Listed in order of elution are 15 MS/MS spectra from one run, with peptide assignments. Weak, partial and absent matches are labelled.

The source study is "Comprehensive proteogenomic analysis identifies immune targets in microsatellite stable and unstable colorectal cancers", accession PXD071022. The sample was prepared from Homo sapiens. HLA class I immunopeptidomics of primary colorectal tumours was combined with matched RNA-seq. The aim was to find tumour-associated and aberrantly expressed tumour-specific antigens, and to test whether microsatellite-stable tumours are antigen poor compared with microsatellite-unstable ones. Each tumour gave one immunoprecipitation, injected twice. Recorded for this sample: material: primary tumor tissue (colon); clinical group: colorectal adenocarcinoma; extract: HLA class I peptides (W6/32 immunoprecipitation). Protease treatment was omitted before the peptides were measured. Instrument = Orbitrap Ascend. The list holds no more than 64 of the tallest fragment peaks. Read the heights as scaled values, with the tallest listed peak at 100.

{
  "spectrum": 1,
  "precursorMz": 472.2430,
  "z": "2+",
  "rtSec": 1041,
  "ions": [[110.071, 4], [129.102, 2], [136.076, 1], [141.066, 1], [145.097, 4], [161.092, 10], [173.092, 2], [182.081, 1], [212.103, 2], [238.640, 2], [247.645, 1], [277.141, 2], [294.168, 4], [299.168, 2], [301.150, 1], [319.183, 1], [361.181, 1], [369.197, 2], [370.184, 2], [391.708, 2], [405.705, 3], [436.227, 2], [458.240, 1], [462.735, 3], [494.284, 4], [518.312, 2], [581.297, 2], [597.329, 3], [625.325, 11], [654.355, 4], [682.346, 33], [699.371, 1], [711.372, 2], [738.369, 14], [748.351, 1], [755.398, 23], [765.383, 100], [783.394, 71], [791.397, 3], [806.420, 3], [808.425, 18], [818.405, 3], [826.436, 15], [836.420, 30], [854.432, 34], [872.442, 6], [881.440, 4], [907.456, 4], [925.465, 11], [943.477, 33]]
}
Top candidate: HRVTMGTAA
Conf.: confident, 99%
Intensity explained: 80%; Bonds covered: 7 of 8; Source protein: Complement C1q tumor necrosis factor-related protein 6 (C1QTNF6, Q9BXI9); Protein positions: 16-24; Organism: Homo sapiens; Observed mass: 942.471 Da
Peaks accounted for: 110.07 = H immonium; 145.10 = internal-TA-CO; 161.09 = y2; 173.09 = internal-TA; 238.64 = b4-H2O++; 247.65 = b4++; 277.14 = b2-NH3; 294.17 = b2; 301.15 = y4-H2O; 494.28 = b4; 597.33 = a5; 625.33 = b5; 654.36 = a6; 682.35 = b6; 755.40 = a7; 765.38 = b7-H2O; 783.39 = b7; 806.42 = y8; 826.44 = a8; 836.42 = b8-H2O; 854.43 = b8; 943.48 = precursor

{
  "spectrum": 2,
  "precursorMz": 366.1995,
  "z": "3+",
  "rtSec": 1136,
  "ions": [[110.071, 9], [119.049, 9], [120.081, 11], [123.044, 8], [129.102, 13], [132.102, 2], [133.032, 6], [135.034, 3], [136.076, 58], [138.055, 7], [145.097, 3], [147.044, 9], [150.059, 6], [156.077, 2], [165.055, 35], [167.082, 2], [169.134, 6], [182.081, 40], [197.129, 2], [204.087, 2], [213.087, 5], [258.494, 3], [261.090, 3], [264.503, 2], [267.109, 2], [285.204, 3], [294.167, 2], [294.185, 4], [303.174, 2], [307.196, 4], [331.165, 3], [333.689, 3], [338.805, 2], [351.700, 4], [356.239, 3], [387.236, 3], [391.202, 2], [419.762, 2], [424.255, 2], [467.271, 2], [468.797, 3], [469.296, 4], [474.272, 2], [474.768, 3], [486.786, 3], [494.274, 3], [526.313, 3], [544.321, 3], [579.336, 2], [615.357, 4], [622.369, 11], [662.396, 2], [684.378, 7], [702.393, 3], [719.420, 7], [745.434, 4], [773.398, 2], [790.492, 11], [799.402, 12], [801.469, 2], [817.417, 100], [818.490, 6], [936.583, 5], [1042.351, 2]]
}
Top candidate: KKVEHPVEM
Conf.: probable, 90%
Intensity explained: 16%; Bonds covered: 5 of 8; Source protein: Schlafen family member 11 (SLFN11, Q7Z7L1); Protein positions: 65-73; Organism: Homo sapiens; Observed mass: 1095.577 Da
Peaks accounted for: 110.07 = H immonium; 129.10 = b2++; 150.06 = y1; 261.09 = y2-H2O; 303.17 = b5-NH3++; 351.70 = b6-NH3++; 474.27 = b8++; 622.37 = b5; 702.39 = b6-NH3; 719.42 = b6; 790.49 = a7; 801.47 = b7-NH3; 818.49 = b7

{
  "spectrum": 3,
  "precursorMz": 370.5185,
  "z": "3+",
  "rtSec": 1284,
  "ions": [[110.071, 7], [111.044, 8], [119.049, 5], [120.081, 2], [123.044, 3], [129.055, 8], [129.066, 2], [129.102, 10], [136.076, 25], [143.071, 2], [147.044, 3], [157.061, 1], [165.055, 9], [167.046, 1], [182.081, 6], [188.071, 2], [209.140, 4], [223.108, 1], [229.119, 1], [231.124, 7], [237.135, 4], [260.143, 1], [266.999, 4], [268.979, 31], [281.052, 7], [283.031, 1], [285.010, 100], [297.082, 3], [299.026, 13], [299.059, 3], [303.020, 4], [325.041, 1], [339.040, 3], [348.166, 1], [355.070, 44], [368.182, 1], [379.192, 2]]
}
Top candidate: unknown
Observed mass: 1108.534 Da

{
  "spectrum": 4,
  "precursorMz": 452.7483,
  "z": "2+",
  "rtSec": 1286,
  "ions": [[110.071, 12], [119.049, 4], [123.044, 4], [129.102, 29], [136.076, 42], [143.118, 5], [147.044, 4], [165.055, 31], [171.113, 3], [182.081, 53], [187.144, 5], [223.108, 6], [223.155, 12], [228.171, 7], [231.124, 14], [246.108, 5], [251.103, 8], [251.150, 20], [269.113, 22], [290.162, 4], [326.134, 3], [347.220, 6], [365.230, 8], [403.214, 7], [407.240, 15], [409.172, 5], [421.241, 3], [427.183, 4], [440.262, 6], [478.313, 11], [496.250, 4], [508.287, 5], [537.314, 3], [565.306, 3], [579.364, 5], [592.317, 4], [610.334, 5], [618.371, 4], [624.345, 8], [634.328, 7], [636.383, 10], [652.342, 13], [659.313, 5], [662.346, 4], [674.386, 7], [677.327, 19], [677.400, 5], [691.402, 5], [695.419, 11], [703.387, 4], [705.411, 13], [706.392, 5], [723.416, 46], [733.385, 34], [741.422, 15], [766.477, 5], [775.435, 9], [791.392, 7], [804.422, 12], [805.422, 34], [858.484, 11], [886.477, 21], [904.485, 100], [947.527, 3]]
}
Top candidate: VKHITGSY
Conf.: confident, 99%
Intensity explained: 59%; Bonds covered: 7 of 7; Source protein: Lysine--tRNA ligase (KARS1, Q15046); Protein positions: 362-369; Organism: Homo sapiens; Observed mass: 903.482 Da
Peaks accounted for: 110.07 = H immonium; 136.08 = Y immonium; 182.08 = y1; 223.16 = internal-HI-CO; 228.17 = b2; 246.11 = internal-TGS; 251.10 = y2-H2O; 251.15 = internal-HI; 269.11 = y2; 326.13 = y3; 347.22 = b3-H2O; 365.23 = b3; 403.21 = y7++; 409.17 = y4-H2O; 427.18 = y4; 478.31 = b4; 579.36 = b5; 618.37 = b6-H2O; 636.38 = b6; 659.31 = y6-H2O; 677.33 = y6; 695.42 = a7; 705.41 = b7-H2O; 706.39 = b7-NH3; 723.42 = b7; 805.42 = y7; 904.49 = precursor

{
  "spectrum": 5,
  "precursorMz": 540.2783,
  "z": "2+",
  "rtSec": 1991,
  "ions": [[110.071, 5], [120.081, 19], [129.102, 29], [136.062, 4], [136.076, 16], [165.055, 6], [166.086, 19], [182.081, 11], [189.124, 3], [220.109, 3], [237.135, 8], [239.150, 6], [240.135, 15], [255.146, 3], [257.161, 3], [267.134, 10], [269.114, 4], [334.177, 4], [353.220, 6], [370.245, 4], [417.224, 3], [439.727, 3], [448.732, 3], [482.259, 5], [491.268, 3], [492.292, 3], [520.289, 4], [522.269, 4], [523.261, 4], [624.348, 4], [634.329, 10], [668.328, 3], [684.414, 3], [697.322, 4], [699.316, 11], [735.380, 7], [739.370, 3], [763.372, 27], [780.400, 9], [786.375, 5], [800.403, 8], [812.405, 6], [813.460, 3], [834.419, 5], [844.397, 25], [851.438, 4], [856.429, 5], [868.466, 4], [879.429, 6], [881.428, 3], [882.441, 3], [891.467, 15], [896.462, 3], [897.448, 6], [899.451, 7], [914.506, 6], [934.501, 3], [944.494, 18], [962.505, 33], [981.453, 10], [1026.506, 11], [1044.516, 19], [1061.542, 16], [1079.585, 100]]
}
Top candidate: QKISGQNGTF
Conf.: likely, 80%
Observed mass: 1078.542 Da
Peaks accounted for: 120.08 = F immonium; 166.09 = y1; 239.15 = b2-H2O; 240.14 = b2-NH3; 257.16 = b2; 267.13 = y2; 353.22 = b3-NH3; 370.25 = b3; 448.73 = b9-H2O++; 624.35 = b6-H2O; 739.37 = b7-NH3; 896.46 = b9-H2O; 897.45 = b9-NH3
Further peaks fit a co-eluting peptide: SRYLNEKAV (2+), giving 189.12 = y2; 520.29 = b4; 634.33 = b5; 763.37 = b6; 891.47 = b7; 962.51 = b8

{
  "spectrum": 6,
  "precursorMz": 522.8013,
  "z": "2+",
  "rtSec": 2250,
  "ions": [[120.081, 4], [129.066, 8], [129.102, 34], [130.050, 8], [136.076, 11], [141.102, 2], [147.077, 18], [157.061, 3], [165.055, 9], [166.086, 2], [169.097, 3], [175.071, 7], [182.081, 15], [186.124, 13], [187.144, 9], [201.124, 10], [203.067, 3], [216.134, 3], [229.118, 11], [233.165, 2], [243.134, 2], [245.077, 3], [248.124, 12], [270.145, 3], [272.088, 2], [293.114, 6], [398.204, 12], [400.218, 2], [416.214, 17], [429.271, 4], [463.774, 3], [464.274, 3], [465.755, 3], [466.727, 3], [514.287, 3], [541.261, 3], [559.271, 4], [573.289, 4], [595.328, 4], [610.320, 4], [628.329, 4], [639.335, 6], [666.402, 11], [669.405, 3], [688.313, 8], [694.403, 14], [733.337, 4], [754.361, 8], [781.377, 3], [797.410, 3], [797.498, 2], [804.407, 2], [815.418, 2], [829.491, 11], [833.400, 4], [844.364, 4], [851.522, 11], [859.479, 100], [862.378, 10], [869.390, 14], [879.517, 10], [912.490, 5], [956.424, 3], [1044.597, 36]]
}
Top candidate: none found
Observed mass: 1043.588 Da
Several fragments fit a peptide of similar m/z: SSDDSKLEY (2+), giving 175.07 = b2; 182.08 = y1; 639.34 = y5; 733.34 = b7; 754.36 = y6; 862.38 = b8; 869.39 = y7; 956.42 = y8

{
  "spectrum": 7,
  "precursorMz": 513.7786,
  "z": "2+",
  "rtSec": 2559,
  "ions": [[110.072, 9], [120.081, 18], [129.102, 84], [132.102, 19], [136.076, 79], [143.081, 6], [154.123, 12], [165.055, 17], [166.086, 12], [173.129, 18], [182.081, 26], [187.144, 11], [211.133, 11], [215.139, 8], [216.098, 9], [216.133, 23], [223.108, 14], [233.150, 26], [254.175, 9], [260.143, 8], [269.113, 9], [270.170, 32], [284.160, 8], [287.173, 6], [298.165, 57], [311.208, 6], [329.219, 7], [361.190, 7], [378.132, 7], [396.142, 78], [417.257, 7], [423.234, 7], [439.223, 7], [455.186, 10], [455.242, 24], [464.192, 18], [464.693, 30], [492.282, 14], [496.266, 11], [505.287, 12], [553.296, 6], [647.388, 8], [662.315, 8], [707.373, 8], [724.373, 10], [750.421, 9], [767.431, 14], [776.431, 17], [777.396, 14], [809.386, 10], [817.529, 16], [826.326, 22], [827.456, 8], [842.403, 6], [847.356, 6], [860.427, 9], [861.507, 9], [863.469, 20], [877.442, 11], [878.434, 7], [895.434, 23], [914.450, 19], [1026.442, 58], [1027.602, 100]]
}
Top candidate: SKIYSQSTL
Conf.: probable, 95%
Intensity explained: 18%; Bonds covered: 6 of 8; Source protein: Calmodulin-regulated spectrin-associated protein 3 (CAMSAP3, Q9P1Y5); Protein positions: 1042-1050; Organism: Homo sapiens; Observed mass: 1025.543 Da
Peaks accounted for: 132.10 = y1; 136.08 = Y immonium; 215.14 = y2-H2O; 216.13 = b2; 233.15 = y2; 311.21 = b3-H2O; 329.22 = b3; 439.22 = b8-H2O++; 492.28 = b4; 707.37 = b6; 877.44 = b8-H2O; 878.43 = b8-NH3

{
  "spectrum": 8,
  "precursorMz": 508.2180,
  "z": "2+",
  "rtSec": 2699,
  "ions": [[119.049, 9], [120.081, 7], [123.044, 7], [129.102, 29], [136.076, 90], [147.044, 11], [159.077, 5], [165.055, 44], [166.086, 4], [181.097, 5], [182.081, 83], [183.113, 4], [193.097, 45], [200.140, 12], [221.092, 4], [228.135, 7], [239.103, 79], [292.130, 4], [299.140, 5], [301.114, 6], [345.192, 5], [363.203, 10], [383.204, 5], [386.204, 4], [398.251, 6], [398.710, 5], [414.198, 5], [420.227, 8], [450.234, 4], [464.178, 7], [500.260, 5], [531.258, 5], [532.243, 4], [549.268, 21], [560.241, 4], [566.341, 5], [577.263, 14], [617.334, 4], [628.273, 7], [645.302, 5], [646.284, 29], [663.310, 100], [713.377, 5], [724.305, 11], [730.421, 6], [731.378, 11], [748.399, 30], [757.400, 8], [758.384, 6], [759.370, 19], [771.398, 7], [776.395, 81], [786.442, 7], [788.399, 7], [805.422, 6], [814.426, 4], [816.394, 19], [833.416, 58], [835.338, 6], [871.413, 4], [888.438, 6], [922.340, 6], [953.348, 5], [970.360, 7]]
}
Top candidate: no confident match
Observed mass: 1014.421 Da
Several fragments fit a peptide of similar m/z: KAYGENIGY (2+), giving 182.08 = y1; 200.14 = b2; 239.10 = y2; 363.20 = b3; 420.23 = b4; 549.27 = b5; 663.31 = b6; 776.40 = b7; 833.42 = b8

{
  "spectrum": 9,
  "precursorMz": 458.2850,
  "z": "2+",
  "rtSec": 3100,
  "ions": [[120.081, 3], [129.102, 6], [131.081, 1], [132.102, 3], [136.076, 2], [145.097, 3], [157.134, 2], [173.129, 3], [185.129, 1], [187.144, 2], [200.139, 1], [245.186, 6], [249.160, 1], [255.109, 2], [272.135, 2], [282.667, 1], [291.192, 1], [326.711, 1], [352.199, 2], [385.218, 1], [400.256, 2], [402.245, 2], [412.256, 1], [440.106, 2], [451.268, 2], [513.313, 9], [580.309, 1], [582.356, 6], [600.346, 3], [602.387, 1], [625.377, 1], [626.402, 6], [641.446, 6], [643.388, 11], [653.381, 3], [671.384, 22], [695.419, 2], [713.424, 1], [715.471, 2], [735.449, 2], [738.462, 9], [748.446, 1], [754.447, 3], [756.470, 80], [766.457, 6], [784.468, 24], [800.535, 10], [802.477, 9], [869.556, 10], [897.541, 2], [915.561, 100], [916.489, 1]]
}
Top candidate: DRLKSALL
Conf.: confident, 98%
Intensity explained: 73%; Bonds covered: 7 of 7; Source protein: Splicing factor 3A subunit 3 (SF3A3, Q12874); Protein positions: 261-268; Organism: Homo sapiens; Observed mass: 914.555 Da
Peaks accounted for: 132.10 = y1; 245.19 = y2; 255.11 = b2-NH3; 272.14 = b2; 385.22 = b3; 400.26 = internal-LKSA; 513.31 = b4; 600.35 = b5; 643.39 = a6; 671.38 = b6; 756.47 = a7; 766.46 = b7-H2O; 784.47 = b7; 800.54 = y7; 915.56 = precursor

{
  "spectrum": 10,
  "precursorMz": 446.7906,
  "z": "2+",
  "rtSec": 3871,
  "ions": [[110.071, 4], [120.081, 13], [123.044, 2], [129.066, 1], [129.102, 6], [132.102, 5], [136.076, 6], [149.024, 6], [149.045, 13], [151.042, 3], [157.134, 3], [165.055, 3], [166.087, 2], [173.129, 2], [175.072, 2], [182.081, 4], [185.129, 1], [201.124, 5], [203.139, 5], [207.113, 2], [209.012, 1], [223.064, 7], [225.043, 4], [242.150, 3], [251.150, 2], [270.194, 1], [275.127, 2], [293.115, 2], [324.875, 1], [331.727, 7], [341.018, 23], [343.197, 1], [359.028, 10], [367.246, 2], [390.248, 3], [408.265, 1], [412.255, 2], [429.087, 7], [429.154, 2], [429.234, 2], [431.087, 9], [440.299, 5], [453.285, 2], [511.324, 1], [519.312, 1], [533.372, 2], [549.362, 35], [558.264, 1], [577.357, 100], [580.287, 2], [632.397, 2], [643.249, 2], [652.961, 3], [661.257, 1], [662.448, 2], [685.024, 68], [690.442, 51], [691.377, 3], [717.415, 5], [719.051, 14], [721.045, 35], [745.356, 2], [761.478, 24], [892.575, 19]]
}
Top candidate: IRVAHLAL
Conf.: probable, 95%
Intensity explained: 46%; Bonds covered: 6 of 7; Source protein: 26S proteasome non-ATPase regulatory subunit 4 (PSMD4, P55036); Protein positions: 90-97; Organism: Homo sapiens; Observed mass: 891.567 Da
Peaks accounted for: 110.07 = H immonium; 132.10 = y1; 185.13 = y2-H2O; 203.14 = y2; 270.19 = b2; 390.25 = y7++; 440.30 = b4; 453.29 = y4; 549.36 = a5; 577.36 = b5; 662.45 = a6; 690.44 = b6; 761.48 = b7; 892.58 = precursor

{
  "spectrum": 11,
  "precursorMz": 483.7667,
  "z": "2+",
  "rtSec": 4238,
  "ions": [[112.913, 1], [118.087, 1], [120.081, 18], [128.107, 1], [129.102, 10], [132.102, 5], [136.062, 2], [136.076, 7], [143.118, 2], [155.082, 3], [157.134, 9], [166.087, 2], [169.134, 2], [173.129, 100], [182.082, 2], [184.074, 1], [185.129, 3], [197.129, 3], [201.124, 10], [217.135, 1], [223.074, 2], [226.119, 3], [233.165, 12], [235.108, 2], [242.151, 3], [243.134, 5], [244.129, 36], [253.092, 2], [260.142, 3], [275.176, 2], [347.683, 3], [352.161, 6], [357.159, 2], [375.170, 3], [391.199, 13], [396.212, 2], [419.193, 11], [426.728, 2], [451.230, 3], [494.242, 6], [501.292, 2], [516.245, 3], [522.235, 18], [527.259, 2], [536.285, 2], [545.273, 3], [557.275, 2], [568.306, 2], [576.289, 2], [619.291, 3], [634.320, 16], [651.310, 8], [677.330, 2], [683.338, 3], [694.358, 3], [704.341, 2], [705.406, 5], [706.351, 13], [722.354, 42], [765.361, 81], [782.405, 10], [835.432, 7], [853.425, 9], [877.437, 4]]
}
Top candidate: none found
Observed mass: 965.519 Da

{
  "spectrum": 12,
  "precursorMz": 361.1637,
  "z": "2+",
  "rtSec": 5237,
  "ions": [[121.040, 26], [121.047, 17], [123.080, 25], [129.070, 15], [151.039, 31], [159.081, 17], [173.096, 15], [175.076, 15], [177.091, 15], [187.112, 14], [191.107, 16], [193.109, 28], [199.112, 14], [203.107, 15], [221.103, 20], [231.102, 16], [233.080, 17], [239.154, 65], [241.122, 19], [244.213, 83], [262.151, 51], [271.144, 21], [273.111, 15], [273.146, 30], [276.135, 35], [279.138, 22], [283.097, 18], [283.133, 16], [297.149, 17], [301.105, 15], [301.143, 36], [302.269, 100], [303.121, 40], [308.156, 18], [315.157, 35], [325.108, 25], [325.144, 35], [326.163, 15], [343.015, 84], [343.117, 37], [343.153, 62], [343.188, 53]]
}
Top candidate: no peptide assigned
Observed mass: 720.313 Da

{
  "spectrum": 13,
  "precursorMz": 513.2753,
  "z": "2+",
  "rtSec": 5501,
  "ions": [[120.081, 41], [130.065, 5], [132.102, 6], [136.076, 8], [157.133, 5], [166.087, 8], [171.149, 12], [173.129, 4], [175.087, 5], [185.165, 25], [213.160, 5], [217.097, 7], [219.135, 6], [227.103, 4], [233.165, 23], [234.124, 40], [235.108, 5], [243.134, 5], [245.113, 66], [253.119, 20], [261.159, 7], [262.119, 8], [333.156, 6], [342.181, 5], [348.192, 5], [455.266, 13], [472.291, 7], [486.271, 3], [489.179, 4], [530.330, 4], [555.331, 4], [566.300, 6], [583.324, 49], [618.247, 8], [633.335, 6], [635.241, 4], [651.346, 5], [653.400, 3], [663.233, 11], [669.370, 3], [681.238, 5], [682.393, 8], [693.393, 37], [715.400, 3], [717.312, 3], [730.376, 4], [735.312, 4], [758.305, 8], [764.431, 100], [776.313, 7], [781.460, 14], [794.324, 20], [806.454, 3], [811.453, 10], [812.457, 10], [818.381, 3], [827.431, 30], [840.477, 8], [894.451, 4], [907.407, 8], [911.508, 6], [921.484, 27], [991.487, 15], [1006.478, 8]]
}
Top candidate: NFAYRLEL
Conf.: probable, 90%
Intensity explained: 33%; Bonds covered: 5 of 7; Observed mass: 1024.536 Da
Peaks accounted for: 120.08 = F immonium; 132.10 = y1; 136.08 = Y immonium; 234.12 = a2; 243.13 = y2-H2O; 262.12 = b2; 333.16 = b3; 530.33 = y4; 693.39 = y5; 764.43 = y6; 894.45 = b7; 911.51 = y7

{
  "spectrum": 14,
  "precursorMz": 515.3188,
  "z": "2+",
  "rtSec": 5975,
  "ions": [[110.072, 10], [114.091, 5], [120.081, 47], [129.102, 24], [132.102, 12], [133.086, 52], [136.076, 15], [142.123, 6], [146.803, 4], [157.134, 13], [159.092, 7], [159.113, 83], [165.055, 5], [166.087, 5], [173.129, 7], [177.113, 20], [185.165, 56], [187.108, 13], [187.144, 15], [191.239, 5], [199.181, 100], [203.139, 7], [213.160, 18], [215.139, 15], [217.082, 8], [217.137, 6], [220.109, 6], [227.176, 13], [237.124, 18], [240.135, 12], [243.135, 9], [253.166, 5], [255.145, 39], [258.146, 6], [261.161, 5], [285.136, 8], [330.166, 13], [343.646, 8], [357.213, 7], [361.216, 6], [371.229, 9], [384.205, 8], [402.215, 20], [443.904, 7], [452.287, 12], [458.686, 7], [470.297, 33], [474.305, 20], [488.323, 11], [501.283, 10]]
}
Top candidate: no reliable match
Observed mass: 1028.623 Da

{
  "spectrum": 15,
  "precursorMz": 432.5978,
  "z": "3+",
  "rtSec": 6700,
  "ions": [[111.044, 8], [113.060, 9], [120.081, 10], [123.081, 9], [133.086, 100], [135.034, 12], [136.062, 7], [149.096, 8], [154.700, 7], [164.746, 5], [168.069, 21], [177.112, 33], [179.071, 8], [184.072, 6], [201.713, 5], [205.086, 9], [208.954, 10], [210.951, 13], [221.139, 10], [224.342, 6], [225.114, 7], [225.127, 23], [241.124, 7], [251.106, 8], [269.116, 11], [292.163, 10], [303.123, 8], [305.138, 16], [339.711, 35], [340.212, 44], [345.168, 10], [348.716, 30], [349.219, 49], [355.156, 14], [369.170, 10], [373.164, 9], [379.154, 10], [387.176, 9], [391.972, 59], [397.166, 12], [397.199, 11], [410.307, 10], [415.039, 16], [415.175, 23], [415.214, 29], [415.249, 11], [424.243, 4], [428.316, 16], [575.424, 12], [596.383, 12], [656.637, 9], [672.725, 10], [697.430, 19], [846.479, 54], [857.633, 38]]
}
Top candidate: no reliable match
Observed mass: 1294.772 Da